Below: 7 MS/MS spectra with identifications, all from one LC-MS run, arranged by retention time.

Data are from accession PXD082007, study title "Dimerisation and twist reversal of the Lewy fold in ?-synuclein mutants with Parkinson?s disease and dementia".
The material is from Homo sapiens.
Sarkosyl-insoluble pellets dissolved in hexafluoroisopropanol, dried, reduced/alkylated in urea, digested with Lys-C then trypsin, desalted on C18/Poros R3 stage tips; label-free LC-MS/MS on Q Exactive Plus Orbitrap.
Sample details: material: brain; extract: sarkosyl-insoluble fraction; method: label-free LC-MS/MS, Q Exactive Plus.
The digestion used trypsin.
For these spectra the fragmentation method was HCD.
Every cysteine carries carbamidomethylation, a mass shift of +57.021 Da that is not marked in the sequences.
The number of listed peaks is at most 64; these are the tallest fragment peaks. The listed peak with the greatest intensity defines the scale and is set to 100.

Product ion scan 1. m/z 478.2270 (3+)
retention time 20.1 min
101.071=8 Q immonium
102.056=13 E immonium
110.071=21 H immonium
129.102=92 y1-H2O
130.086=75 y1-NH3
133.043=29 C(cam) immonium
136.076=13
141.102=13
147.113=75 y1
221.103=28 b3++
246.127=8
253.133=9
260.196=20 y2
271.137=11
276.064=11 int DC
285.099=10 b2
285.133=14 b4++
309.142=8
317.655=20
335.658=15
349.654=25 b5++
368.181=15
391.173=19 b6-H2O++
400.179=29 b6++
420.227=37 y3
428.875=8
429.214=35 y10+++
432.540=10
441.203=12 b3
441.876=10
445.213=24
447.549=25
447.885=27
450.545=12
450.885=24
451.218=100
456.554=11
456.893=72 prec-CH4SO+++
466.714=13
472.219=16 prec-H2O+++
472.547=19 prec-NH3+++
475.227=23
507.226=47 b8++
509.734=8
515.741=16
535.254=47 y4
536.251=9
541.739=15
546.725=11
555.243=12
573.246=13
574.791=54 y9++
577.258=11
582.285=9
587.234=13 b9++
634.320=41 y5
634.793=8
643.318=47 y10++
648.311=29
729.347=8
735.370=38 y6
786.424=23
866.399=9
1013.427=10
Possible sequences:
  M(+15.99)HRQETVDCLK, 0.99
PTMs: oxidation on M1
Cleavage: one end was not made by the enzyme
Order not shown by the fragments: none

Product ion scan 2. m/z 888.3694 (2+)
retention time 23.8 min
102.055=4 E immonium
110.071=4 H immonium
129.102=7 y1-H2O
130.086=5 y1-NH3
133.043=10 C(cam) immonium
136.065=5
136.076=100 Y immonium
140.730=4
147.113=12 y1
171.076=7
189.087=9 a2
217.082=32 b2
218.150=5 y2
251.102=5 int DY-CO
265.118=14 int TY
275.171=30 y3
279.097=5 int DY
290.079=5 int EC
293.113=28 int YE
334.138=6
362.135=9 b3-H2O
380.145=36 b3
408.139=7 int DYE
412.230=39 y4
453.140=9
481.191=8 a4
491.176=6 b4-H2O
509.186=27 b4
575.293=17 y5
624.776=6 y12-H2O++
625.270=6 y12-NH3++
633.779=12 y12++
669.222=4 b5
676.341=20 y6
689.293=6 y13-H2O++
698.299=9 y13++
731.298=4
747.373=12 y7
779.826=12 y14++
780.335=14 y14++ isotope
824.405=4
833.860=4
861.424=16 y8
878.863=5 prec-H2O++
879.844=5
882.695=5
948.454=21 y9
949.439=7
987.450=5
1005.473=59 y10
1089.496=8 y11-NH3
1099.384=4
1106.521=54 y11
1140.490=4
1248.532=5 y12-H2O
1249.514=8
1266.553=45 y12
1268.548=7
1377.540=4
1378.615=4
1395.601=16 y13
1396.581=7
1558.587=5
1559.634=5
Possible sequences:
  TDYECTGSNATYHGAK via the M+1 peak, 0.99
PTMs: only the fixed ones
Source protein: Catenin delta-2 (CTNND2, Q9UQB3)
Location: 1088-1103
Order not shown by the fragments: T1-D2

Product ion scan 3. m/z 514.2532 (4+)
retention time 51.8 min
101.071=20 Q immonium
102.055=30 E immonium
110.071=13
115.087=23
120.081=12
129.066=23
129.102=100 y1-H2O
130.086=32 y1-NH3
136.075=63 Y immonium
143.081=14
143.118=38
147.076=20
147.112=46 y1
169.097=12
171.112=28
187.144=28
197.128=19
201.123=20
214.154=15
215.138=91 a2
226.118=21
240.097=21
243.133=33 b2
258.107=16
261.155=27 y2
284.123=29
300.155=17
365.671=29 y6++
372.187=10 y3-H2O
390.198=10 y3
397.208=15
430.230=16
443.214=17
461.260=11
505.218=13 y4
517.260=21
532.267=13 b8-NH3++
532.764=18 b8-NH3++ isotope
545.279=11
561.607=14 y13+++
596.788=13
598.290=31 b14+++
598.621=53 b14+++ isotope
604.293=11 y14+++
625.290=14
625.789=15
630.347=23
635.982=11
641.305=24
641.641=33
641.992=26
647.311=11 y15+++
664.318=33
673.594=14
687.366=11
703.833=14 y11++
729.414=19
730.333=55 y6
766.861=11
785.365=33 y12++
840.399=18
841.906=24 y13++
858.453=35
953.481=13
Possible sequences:
  LEQLYNRYKDPQDENK via the M+1 peak, 0.98
PTMs: none
Source protein: DCN1-like protein 1 (DCUN1D1, Q96GG9)
Location: 65-80
Order not shown by the fragments: N6-D10, P11-Q12

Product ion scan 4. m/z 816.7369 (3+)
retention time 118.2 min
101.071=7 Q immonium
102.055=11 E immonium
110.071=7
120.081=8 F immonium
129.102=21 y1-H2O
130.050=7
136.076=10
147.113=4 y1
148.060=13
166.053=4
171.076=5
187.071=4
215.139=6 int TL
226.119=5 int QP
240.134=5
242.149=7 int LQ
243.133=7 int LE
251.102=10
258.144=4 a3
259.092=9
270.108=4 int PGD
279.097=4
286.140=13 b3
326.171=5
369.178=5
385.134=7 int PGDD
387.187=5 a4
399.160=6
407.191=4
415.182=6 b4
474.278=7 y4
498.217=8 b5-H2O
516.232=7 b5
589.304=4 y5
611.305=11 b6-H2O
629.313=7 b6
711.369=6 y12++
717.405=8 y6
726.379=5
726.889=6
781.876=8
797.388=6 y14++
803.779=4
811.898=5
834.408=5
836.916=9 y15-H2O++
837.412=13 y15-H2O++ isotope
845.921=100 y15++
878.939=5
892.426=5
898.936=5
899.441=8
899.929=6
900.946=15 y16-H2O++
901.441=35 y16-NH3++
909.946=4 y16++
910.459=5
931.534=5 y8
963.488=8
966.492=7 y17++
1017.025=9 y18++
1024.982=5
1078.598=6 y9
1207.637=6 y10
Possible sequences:
  GDLETLQPGDDVEFTIKDRNGK via the M+1 peak, 0.99
PTMs: none
Source protein: Cold shock domain-containing protein E1 (CSDE1, O75534)
Location: 218-239
Order not shown by the fragments: G1-L3, G9-D10, D11-V12, T15-I16, R19-G21

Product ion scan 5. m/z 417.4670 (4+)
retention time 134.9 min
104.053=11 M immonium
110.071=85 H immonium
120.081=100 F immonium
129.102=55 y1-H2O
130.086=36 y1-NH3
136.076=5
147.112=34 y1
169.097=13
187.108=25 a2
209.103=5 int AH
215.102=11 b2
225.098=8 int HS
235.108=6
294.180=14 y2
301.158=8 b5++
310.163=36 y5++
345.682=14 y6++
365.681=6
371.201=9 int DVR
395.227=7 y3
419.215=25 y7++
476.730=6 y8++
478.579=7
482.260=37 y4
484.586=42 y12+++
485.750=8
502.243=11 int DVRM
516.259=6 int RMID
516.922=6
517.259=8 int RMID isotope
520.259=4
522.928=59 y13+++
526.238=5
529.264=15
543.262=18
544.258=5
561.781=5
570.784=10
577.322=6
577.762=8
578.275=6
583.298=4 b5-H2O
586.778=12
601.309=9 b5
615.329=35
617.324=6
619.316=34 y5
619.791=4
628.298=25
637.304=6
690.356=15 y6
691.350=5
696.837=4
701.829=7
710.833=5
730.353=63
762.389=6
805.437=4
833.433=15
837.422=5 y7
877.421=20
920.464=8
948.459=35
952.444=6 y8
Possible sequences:
  VDVRMIDFAHSTFK via the M+1 peak, 0.99
PTMs: none
Source protein: Inositol hexakisphosphate kinase 1 (IP6K1, Q92551)
Location: 393-406
Order not shown by the fragments: V3-M5

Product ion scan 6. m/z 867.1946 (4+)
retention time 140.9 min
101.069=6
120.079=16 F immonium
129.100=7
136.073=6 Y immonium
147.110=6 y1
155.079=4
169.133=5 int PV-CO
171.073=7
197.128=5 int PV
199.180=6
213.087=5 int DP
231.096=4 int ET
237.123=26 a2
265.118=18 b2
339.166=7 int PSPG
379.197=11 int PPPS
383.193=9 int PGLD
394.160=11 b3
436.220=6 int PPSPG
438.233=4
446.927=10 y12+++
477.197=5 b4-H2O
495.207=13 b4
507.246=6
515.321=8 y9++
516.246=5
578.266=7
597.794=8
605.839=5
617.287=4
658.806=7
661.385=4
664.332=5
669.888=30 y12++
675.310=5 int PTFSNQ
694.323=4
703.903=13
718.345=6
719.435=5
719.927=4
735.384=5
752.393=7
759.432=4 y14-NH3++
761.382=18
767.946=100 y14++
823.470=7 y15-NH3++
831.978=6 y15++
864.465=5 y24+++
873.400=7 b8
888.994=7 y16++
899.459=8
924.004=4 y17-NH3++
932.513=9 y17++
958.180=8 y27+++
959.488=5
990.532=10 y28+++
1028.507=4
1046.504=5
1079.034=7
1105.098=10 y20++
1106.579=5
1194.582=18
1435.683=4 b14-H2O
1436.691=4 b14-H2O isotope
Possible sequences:
  TYETPPPSPGLDPTFSNQPVPPDAVRMVGIRK via the M+2 peak, 0.90
PTMs: none
Source protein: MAGUK p55 subfamily member 2 (MPP2, Q14168)
Location: 138-169
Order not shown by the fragments: T1-Y2, P6-S8, P9-D12, P13-F15, P19-V20, P21-D23, A24-R31

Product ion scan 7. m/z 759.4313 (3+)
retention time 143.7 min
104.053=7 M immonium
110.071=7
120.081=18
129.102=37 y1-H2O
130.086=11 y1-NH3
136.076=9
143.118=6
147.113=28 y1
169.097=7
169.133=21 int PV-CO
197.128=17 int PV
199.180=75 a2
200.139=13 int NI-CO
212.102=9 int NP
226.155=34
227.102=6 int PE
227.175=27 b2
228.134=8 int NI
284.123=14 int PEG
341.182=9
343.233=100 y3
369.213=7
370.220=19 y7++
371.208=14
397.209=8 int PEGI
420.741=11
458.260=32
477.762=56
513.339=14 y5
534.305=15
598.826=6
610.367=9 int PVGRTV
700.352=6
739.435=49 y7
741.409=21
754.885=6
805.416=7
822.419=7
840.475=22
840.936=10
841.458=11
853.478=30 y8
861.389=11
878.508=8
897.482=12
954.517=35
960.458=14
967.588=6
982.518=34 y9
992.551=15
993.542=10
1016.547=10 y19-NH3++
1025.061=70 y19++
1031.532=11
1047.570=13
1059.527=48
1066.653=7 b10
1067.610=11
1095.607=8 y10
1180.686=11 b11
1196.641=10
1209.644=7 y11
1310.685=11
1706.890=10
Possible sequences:
  LLPVGRTVMVNIENPEGIPVK via the M+1 peak, 0.99
PTMs: none
Source protein: Complement C3 (C3, P01024)
Location: 156-176
Order not shown by the fragments: P3-V10, P15-E16, G17-I18, P19-V20